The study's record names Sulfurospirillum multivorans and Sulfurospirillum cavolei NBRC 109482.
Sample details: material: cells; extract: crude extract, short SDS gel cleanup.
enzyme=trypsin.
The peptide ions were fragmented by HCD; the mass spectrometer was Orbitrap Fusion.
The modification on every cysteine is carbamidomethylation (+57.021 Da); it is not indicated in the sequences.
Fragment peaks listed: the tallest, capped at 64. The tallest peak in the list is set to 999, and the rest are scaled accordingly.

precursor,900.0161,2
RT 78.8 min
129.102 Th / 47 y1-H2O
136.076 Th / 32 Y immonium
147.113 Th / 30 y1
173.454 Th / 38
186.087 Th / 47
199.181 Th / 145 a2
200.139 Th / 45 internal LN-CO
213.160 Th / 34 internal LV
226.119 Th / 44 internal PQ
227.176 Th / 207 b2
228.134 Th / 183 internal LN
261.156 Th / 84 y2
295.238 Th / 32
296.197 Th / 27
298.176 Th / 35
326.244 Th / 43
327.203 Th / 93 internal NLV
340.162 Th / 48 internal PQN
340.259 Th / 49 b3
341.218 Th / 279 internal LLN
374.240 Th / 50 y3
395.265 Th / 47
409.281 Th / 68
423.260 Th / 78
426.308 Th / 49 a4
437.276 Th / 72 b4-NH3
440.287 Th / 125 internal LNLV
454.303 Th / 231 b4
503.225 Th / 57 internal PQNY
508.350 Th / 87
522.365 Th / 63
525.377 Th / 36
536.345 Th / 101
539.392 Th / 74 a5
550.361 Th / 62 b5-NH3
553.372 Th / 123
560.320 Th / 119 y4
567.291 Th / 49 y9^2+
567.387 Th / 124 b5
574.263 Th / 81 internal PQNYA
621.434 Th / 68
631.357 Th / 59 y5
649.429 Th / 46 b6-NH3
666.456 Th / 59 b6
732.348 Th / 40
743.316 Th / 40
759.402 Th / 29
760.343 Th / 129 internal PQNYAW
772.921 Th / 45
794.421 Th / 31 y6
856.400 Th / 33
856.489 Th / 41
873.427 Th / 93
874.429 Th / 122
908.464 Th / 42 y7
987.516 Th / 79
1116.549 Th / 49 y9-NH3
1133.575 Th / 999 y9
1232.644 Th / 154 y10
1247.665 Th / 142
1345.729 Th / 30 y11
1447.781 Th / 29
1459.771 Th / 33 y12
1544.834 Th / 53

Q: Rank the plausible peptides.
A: LLLNLVPQNYAWINK
Match confidence: 0.99
Looks chimeric with: ANAPSIIFIDEIDAVGR, 2+, precursor 900.98. Ions: 186.09 -> b2 | 759.40 -> y7 | 874.43 -> y8 | 987.52 -> y9 | 1247.67 -> y11 | 1447.78 -> y13 | 1544.83 -> y14